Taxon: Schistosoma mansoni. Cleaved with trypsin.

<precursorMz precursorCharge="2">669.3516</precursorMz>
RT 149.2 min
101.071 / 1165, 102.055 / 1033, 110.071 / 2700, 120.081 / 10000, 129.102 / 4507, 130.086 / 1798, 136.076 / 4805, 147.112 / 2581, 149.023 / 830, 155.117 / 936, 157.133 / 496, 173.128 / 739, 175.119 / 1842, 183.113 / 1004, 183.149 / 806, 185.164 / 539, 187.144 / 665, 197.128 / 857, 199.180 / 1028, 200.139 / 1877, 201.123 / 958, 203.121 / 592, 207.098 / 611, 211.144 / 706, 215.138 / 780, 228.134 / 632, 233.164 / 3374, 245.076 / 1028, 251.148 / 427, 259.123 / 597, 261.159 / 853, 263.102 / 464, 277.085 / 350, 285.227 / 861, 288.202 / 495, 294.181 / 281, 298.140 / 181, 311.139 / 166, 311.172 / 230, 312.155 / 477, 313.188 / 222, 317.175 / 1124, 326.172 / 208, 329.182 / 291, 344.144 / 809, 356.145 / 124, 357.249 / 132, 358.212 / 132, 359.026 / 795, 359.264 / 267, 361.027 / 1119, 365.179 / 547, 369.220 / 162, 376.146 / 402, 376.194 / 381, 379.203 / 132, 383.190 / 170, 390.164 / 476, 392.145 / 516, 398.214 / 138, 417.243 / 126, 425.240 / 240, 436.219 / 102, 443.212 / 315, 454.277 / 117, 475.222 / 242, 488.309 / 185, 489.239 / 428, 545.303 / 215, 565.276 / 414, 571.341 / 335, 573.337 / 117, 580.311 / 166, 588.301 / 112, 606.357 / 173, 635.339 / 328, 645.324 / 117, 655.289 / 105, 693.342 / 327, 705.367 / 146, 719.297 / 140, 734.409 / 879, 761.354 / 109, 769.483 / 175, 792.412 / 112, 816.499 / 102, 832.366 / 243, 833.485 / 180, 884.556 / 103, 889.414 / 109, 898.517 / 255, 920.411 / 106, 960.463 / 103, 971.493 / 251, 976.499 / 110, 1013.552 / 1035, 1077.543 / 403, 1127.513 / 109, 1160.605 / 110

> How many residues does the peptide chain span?
Number of residues: 11.

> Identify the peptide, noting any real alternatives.
LFDEVVM(+15.99)EIVK
Chance of being right: 99%
Competing matches: n/a

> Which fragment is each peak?
- 102.055: imm. E
- 120.081: imm. F
- 129.102: y1-18
- 130.086: y1-17
- 147.112: y1
- 233.164: a2
- 261.159: b2
- 344.144: int(DEV)
- 359.264: y3
- 392.145: int(FDE)
- 417.243: y7^2
- 443.212: int(DEVV)
- 475.222: int(EVVM(+15.99))
- 488.309: y4
- 489.239: int(VM(+15.99)EI)
- 571.341: y5-64
- 635.339: y5
- 734.409: y6
- 769.483: y7-64
- 833.485: y7
- 898.517: y8-64
- 1013.552: y9-64
- 1077.543: y9

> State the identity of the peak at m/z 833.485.
The peak at m/z 833.485 is y7: the last 7 residues (VVMEIVK), charge 1+.